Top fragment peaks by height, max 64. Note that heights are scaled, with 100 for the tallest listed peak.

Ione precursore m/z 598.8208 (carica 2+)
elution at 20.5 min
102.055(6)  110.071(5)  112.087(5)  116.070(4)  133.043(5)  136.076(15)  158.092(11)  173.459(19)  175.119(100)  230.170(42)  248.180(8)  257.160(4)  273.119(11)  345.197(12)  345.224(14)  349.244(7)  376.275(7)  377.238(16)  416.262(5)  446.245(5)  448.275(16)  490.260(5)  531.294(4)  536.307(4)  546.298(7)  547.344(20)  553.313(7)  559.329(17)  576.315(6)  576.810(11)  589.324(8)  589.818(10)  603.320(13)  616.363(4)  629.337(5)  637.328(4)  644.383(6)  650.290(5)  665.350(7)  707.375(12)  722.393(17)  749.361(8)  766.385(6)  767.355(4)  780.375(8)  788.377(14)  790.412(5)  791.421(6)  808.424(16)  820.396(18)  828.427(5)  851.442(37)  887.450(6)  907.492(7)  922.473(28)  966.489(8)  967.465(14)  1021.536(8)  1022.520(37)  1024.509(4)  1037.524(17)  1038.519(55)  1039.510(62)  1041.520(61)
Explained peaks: 175.12 = y1 +R, 490.26 = y4 +TVD, 650.29 = y5 +C(cam), 749.36 = y6 +V, 820.40 = y7 +A, 377.24 = b1 +(tmt)-F, 448.28 = b2 +A, 547.34 = b3 +V, 707.38 = b4 +C(cam), 808.42 = b5 +T, 907.49 = b6 +V, 1022.52 = b7 +D, 158.09 = y1-17, 273.12 = y2-17, 790.41 = b5-18, 349.24 = a1, 589.82 = prec-18^2, 112.09 = imm. R-17, 133.04 = imm. C(cam), 230.17 = whole tag
Top hit: (tmt)-FAVC(cam)TVDR (99%)
Modifications: a TMT 6/10/11-plex tag on the N-terminus and carbamidomethylation on C4
Calculated mass: 1195.6222 Da
Share of listed intensity explained: 39%
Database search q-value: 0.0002
Precursor neutral mass: 1195.627 Da
Residues the ladder does not order: none

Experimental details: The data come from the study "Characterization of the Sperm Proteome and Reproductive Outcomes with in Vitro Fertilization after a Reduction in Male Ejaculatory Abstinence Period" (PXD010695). Sample source (organism): Homo sapiens. Recorded for this sample: material: sperm from semen; clinical group: normal. The peptides result from digestion with trypsin. Spectra were recorded on Orbitrap Fusion using HCD fragmentation.